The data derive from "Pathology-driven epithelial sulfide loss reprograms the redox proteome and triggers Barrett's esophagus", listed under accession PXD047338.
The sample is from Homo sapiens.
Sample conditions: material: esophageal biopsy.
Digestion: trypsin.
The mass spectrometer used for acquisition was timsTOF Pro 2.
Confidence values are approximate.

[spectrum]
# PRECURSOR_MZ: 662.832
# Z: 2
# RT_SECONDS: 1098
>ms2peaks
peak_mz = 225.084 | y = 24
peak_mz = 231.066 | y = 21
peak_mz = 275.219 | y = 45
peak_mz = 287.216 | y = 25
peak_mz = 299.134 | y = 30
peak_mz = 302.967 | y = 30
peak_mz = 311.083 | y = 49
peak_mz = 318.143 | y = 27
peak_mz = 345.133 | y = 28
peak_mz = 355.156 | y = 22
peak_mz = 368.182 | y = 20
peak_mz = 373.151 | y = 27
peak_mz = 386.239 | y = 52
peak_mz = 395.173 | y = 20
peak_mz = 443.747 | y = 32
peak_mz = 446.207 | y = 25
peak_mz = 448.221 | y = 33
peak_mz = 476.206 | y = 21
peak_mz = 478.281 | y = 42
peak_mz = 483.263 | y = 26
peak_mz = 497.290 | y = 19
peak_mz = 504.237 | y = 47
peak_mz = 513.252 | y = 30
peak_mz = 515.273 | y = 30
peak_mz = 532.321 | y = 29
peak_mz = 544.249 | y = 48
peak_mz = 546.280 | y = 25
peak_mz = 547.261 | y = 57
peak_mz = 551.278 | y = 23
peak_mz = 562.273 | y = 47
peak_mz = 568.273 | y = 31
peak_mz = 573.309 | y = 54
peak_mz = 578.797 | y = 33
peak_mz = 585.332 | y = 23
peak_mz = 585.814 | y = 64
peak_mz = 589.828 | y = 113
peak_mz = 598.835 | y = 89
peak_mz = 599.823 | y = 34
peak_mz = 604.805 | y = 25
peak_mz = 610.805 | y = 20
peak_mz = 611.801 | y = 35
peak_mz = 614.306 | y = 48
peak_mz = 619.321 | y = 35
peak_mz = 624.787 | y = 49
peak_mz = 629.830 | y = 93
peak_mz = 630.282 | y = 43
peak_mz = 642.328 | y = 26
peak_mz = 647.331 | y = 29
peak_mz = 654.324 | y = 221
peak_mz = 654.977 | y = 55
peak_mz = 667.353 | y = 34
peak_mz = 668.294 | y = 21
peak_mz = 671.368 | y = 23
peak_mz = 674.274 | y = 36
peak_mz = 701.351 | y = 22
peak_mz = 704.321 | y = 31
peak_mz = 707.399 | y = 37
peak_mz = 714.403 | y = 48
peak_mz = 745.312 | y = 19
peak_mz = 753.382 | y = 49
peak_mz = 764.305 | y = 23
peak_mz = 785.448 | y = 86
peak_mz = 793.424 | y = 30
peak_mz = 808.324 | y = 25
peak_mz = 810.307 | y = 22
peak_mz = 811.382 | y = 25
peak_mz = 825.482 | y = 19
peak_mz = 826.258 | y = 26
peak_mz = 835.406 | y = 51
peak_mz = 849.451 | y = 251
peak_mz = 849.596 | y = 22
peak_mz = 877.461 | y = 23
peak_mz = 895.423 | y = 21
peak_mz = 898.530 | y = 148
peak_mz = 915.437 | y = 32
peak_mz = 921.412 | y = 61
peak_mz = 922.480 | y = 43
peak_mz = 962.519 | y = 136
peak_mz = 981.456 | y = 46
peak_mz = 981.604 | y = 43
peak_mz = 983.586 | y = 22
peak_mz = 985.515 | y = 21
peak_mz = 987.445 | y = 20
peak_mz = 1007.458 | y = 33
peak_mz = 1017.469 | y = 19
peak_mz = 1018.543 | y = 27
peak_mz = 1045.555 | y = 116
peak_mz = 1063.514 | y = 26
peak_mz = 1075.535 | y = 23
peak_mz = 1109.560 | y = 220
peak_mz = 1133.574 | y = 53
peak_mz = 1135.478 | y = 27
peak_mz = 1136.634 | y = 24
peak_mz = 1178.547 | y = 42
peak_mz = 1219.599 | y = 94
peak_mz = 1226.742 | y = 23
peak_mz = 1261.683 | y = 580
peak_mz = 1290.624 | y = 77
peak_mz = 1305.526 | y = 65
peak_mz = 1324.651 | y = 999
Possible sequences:
1. SQM[+15.9949]LAM[+15.9949]NIEKK | 0.99
Mods: oxidation on M3 and oxidation on M6 | Monoisotopic mass: 1323.6527 Da | Intensity explained: 43% | Backbone bonds with an ion: 8 of 10 | Protein: Eukaryotic translation initiation factor 3 subunit E (EIF3E, P60228) | Residues: 415-425
Annotation: 1324.651 [prec]; 849.451 [y7]; 654.324 [prec-NH3++]; 1109.560 [y9]; 898.530 [y8-CH4SO]; 962.519 [y8]; 1219.599 [y10-H2O]; 785.448 [y7-CH4SO]; 921.412 [b8]; 547.261 [b5]; 386.239 [y3-H2O]; 1178.547 [b10]; 619.321 [y10++]; 448.221 [a4]; 299.134 [b3-CH4SO]; 808.324 [b7]; 446.207 [int. LAM[+15.9949]N]; 546.280 [y9-H2O++]; 476.206 [b4]; 610.805 [y10-NH3++]